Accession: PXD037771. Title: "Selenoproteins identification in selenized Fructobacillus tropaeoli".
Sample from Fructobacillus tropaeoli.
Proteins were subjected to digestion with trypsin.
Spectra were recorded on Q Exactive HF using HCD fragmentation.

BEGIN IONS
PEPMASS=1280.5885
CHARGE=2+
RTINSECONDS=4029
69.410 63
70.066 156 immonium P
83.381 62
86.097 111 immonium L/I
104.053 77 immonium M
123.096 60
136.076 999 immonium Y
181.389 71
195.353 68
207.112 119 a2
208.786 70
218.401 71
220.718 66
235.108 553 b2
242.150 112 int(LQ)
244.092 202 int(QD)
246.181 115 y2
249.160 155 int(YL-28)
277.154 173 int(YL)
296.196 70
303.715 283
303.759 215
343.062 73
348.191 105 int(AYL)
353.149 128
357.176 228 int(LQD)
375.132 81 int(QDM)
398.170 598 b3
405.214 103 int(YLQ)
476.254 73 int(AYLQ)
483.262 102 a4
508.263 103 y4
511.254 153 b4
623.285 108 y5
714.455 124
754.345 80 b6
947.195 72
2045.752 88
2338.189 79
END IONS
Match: YAYLQDMPTVEDLPETADMMVK
Match confidence: fairly high
Elemental formula: C112H174N24O38S3 | Theoretical neutral mass: 2559.1583 Da | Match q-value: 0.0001